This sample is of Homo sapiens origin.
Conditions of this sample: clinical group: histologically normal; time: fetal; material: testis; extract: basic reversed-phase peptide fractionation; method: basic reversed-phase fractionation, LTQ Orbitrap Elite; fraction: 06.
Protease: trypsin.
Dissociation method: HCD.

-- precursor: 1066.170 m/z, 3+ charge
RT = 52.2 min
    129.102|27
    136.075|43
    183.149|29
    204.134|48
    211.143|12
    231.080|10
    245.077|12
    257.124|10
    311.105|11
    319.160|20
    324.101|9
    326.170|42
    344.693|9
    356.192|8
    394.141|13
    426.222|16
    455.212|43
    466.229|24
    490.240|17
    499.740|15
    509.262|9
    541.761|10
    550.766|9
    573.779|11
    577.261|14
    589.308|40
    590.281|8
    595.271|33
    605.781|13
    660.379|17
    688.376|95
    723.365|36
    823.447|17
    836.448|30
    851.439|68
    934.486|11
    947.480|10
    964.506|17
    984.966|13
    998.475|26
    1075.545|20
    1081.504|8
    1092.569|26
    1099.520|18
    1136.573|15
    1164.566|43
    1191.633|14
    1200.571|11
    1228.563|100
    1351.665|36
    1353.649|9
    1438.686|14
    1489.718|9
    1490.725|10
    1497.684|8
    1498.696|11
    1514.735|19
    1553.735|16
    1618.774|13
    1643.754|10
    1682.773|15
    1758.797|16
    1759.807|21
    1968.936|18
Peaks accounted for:
204.134: y2+ +GK
319.160: y3+ +D
466.229: y4+ +F
595.271: y5+ +E
723.365: y6+ +K
836.448: y7+ +L
964.506: y8+ +Q
1092.569: y9+ +Q
1191.633: y10+ +V
1351.665: y11+ +C[Carbamidomethyl]
1514.735: y12+ +Y
1758.797: y14+ +DE
1968.936: y16+ +PI
984.966: y16++
490.240: b4+
589.308: b5+ +V
688.376: b6+ +V
344.693: b6++
851.439: b7+ +Y
426.222: b7++
998.475: b8+ +M[Oxidation]
499.740: b8++
1099.520: b9+ +T
1228.563: b10+ +E
1553.735: b13+ +PID
1682.773: b14+ +E
129.102: y1-H2O+
577.261: y5-H2O+
947.480: y8-NH3+
1075.545: y9-NH3+
1081.504: b9-H2O+
1164.566: b10-CH4SO+
605.781: b10-H2O++
1618.774: b14-CH4SO+
660.379: a6+
823.447: a7+
1200.571: a10+
183.149: int. PI-CO
211.143: int. PI
245.077: int. DE
257.124: int. QQ
311.105: int. YM[Oxidation]
324.101: int. YC[Carbamidomethyl]
326.170: int. PID
356.192: int. VQQ
455.212: int. EPID
136.075: imm Y
1759.807: y14+ isotope
Candidate: RGFEVVYM[Oxidation]TEPIDEYC[Carbamidomethyl]VQQLKEFDGK, probability 0.99
Mods: oxidation on M8 and carbamidomethylation on C16
Molecular formula: C142H214N34O46S2
Monoisotopic mass: 3195.4893 Da
Share of listed intensity explained: 88%
Source protein: Heat shock protein HSP 90-beta (HSP90AB1, P08238)
Organism: Homo sapiens
Measured neutral mass: 3195.488 Da
Order not shown by the fragments: R1-E4, P11-I12, G25-K26